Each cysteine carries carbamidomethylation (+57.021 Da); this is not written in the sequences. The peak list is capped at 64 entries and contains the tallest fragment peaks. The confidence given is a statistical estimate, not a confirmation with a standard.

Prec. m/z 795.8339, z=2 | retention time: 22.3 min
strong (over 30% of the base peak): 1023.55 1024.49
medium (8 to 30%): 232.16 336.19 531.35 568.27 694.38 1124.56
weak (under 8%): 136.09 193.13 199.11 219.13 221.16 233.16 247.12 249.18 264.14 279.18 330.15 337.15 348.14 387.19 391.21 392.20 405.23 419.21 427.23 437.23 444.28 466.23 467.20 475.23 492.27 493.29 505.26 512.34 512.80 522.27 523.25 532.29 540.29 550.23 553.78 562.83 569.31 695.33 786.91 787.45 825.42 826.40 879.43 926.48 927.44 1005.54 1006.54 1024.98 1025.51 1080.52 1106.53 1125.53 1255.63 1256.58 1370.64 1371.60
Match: GYDMTPTMYSPDGR, 0.99
Bond coverage: 10 of 13
Protein: Proteasome endopeptidase complex (Nmar_1314, A9A2H1)
Position in protein: 6-19
Observed mass: 1589.653 Da
Order taken from the database: G1-Y2, P11-D12, G13-R14
Fragment matches: 232.16 [y2 +GR], 444.28 [y4 +PD], 531.35 [y5 +S], 694.38 [y6 +Y], 825.42 [y7 +M], 926.48 [y8 +T], 1023.55 [y9 +P], 512.34 [y9++], 1124.56 [y10 +T], 562.83 [y10++], 1255.63 [y11 +M], 1370.64 [y12 +D], 221.16 [b2 +GY], 336.19 [b3 +D], 467.20 [b4 +M], 568.27 [b5 +T], 330.15 [y3-NH3], 1005.54 [y9-H2O], 550.23 [b5-H2O], 879.43 [b8-H2O], 193.13 [a2], 540.29 [a5], 136.09 [imm Y], 532.29 [y5 iso1], 569.31 [b5 iso1], 695.33 [y6 iso1], 826.40 [y7 iso1], 927.44 [y8 iso1], 1024.49 [y9 iso1], 1125.53 [y10 iso1], 1256.58 [y11 iso1], 1371.60 [y12 iso1]

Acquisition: The specimen is from Nitrosopumilus maritimus SCM1. The sample: strain: SCM1; material: whole cells; medium: trace metal clean medium with 1 mM ammonia. The protein sample was treated with trypsin for digestion. Note that the instrument was Orbitrap Fusion. Fragment m/z values are accurate only to about 0.5.